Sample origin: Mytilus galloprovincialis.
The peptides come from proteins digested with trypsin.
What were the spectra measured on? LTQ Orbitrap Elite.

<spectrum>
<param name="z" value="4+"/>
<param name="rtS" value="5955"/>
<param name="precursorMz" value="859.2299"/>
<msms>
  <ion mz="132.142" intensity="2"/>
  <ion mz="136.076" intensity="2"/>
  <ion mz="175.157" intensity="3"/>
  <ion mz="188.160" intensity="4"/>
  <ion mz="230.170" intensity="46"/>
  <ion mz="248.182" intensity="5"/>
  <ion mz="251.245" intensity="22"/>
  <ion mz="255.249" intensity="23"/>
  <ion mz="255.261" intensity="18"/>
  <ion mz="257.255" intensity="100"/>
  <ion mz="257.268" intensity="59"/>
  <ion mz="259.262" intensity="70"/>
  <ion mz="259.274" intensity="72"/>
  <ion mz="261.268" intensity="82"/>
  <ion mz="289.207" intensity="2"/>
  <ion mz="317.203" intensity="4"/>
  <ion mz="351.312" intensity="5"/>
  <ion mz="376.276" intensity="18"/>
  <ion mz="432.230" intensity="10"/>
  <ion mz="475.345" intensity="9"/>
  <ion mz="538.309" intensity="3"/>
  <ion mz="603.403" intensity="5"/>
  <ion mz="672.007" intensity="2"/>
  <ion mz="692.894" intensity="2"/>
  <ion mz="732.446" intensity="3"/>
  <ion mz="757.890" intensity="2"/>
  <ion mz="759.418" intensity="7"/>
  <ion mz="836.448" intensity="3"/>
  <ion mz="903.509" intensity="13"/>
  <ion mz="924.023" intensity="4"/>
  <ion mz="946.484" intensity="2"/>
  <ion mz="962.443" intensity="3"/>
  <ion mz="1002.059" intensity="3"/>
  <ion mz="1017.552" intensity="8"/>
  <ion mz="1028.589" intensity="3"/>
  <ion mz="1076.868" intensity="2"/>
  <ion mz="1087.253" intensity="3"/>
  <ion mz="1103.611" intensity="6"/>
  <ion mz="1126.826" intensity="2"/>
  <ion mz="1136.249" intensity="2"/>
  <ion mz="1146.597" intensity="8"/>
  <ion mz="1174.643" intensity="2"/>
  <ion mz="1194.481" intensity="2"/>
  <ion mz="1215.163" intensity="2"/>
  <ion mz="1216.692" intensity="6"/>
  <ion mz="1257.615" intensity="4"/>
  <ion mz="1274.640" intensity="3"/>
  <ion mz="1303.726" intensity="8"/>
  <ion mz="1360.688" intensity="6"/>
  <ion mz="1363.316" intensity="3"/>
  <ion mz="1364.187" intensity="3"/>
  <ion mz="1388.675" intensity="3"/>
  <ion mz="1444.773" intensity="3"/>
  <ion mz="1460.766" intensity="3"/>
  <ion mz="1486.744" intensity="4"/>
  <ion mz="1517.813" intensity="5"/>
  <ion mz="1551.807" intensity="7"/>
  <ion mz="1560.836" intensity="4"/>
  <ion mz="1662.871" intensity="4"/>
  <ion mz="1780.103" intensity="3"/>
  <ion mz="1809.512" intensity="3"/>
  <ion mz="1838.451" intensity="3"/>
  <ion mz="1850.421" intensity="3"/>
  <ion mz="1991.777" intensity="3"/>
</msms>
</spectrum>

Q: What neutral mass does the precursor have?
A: 3432.890 Da = 4 × (m/z − 1.00728).

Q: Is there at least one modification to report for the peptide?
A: Yes, the peptide bears a TMT 6/10/11-plex tag on the N-terminus, a TMT 6/10/11-plex tag on K4, a TMT 6/10/11-plex tag on K14 and a TMT 6/10/11-plex tag on K23.

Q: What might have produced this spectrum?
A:
1. (tmt)-SDGK(tmt)EQLSVDATLK(tmt)QENGNEQVK(tmt), 0.99

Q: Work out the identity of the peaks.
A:
ion	m/z
y1	376.276
y2	475.345
y3	603.403
y4	732.446
y6	903.509
y7	1017.552
y8	1146.597
b1	317.203
b2	432.230
b6	1103.611
b7	1216.692
b8	1303.726
b10	1517.813
b10++	759.418
b9-H2O++	692.894
b12-H2O++	836.448
a1	289.207
cleaved tag	230.170

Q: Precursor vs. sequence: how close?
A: The expected m/z is 859.2291, making the error +1.0 ppm.

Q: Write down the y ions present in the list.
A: y1, y2, y3, y4, y6, y7 and y8.